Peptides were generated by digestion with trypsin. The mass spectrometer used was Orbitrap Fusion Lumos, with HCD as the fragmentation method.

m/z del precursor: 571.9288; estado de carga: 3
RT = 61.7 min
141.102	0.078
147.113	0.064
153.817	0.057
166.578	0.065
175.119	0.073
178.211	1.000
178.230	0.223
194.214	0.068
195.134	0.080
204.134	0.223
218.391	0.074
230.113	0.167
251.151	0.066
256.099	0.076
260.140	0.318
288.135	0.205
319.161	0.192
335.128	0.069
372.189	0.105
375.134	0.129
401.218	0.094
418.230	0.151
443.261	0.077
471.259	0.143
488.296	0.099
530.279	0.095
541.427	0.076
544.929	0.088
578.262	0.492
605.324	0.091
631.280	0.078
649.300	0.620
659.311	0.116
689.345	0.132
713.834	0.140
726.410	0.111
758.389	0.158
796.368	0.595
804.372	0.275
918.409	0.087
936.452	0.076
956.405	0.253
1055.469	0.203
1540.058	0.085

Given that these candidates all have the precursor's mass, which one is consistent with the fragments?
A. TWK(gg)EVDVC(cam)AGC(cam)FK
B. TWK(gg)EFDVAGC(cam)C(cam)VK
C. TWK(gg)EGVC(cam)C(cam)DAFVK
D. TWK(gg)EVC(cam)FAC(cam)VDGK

D
Tally of matched b and y ions: 8 for A, 6 for B, 6 for C and 15 for D.

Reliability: confident, 99%
Annotation: 147.113 [y1]; 204.134 [y2]; 319.161 [y3]; 418.230 [y4]; 578.262 [y5]; 649.300 [y6]; 796.368 [y7]; 956.405 [y8]; 1055.469 [y9]; 713.834 [y11^2]; 288.135 [b2]; 530.279 [b3]; 659.311 [b4]; 758.389 [b5]; 918.409 [b6]; 631.280 [y6-H2O]; 260.140 [a2]; 372.189 [K(gg)E internal]; 375.134 [C(cam)VD internal]; 471.259 [K(gg)EV internal]